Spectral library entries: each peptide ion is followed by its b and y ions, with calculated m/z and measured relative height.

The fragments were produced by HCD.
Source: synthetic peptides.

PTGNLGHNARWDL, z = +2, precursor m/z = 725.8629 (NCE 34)
968.470, int 100 (y8+)
774.389, int 36 (y6+)
1252.618, int 35 (y11+)
911.448, int 33 (y7+)
370.172, int 27 (b4+)
626.813, int 25 (y11++)
677.337, int 23 (b7+)
199.108, int 21 (b2+)
1081.554, int 20 (y9+)
1353.666, int 17 (y12+)
132.102, int 15 (y1+)
456.228, int 14 (y7++)
484.738, int 14 (y8++)
589.309, int 13 (y4+)
509.762, int 12 (b10++)
1195.597, int 12 (y10+)

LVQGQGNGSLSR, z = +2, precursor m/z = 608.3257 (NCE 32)
875.433, int 100 (y9+)
1003.492, int 64 (y10+)
690.353, int 62 (y7+)
175.119, int 32 (y1+)
502.249, int 32 (y10++)
213.160, int 27 (b2+)
818.411, int 25 (y8+)
633.331, int 17 (y6+)
341.218, int 14 (b3+)
262.151, int 11 (y2+)
375.235, int 11 (y3+)

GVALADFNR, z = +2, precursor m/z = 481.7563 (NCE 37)
622.294, int 100 (y5+)
157.097, int 76 (b2+)
436.230, int 74 (y3+)
806.416, int 52 (y7+)
228.134, int 51 (b3+)
551.257, int 37 (y4+)
735.378, int 35 (y6+)
175.119, int 25 (y1+)
289.162, int 5 (y2+)
341.218, int 1 (b4+)

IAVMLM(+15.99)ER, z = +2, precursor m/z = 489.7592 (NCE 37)
185.128, int 100 (b2+)
695.321, int 52 (y5+)
564.281, int 46 (y4+)
175.119, int 31 (y1+)
794.390, int 30 (y6+)
865.427, int 23 (y7+)
451.197, int 15 (y3+)
284.197, int 11 (b3+)
304.162, int 10 (y2+)
415.237, int 2 (b4+)
348.164, int 2 (y5++)
282.644, int 1 (y4++)

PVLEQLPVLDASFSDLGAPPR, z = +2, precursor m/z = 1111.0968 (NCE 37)
1541.796, int 100 (y15+)
197.128, int 61 (b2+)
610.367, int 51 (y6+)
310.213, int 40 (b3+)
1117.564, int 37 (y11+)
439.255, int 30 (b4+)
567.314, int 26 (b5+)
369.224, int 24 (y3+)
1232.591, int 20 (y12+)
1345.675, int 16 (y13+)
175.119, int 13 (y1+)
1046.526, int 11 (y10+)
1782.938, int 9 (y17+)
1654.880, int 9 (y16+)
959.495, int 8 (y9+)
440.262, int 7 (y4+)

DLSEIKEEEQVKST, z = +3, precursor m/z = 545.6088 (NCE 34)
229.118, int 100 (b2+)
335.193, int 83 (y3+)
703.854, int 59 (y12++)
120.066, int 39 (y1+)
207.098, int 30 (y2+)
595.817, int 25 (y10++)
539.275, int 23 (y9++)
434.261, int 20 (y4+)
316.150, int 15 (b3+)
949.447, int 13 (y8+)
562.320, int 10 (y5+)
1077.542, int 9 (y9+)
820.405, int 7 (y7+)
660.338, int 6 (y11++)
691.362, int 6 (y6+)
686.372, int 5 (b6+)
758.380, int 4 (b13++)
445.193, int 3 (b4+)
944.457, int 3 (b8+)
815.415, int 2 (b7+)
1190.626, int 2 (y10+)

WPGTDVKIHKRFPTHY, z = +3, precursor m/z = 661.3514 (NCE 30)
898.484, int 100 (y15++)
849.957, int 55 (y14++)
713.409, int 20 (y11++)
821.447, int 19 (y13++)
319.140, int 17 (y2+)
182.081, int 15 (y1+)
1085.564, int 12 (y8+)
663.875, int 11 (y10++)
770.923, int 11 (y12++)
820.410, int 10 (y6+)
948.505, int 9 (y7+)
599.828, int 8 (y9++)
517.241, int 7 (y4+)
284.139, int 6 (b2+)
1198.648, int 5 (y9+)
543.286, int 4 (y8++)
900.986, int 2 (b15++)
420.188, int 2 (y3+)
341.161, int 2 (b3+)

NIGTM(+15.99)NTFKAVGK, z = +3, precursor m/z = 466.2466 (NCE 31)
585.303, int 100 (y11++)
204.134, int 55 (y2+)
506.268, int 29 (y9++)
228.134, int 22 (b2+)
374.240, int 20 (y4+)
147.113, int 18 (y1+)
864.494, int 18 (y8+)
649.403, int 16 (y6+)
556.792, int 14 (y10++)
547.769, int 13 (b10++)
303.203, int 13 (y3+)
502.335, int 12 (y5+)
750.451, int 12 (y7+)
432.751, int 6 (y8++)
1011.529, int 4 (y9+)
641.845, int 3 (y12++)
1023.493, int 3 (b9+)
285.156, int 2 (b3+)
251.671, int 1 (y5++)
512.250, int 1 (b9++)
325.205, int 1 (y6++)

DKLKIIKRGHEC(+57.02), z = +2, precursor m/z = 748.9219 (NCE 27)
659.901, int 100 (b11++)
691.408, int 90 (y11++)
1012.536, int 54 (y8+)
627.361, int 51 (y10++)
899.452, int 44 (y7+)
570.819, int 26 (y9++)
658.273, int 26 (y5+)
786.368, int 26 (y6+)
1140.631, int 22 (y9+)
598.392, int 22 (b5+)
357.213, int 17 (b3+)
595.380, int 17 (b10++)
244.129, int 16 (b2+)
485.308, int 15 (b4+)
711.476, int 14 (b6+)
995.672, int 11 (b8+)
502.171, int 9 (y4+)
179.048, int 9 (y1+)
445.150, int 7 (y3+)

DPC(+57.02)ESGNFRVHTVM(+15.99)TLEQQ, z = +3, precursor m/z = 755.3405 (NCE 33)
147.076, int 100 (y1+)
700.804, int 17 (b12++)
373.118, int 16 (b3+)
213.087, int 15 (b2+)
823.856, int 14 (b14++)
275.135, int 11 (y2+)
874.380, int 11 (b15++)
750.338, int 11 (b13++)
650.280, int 9 (b11++)
502.160, int 7 (b4+)
864.413, int 5 (y7+)
1162.495, int 3 (b10+)
1299.553, int 3 (b11+)
930.922, int 3 (b16++)
589.192, int 2 (b5+)
404.178, int 2 (y3+)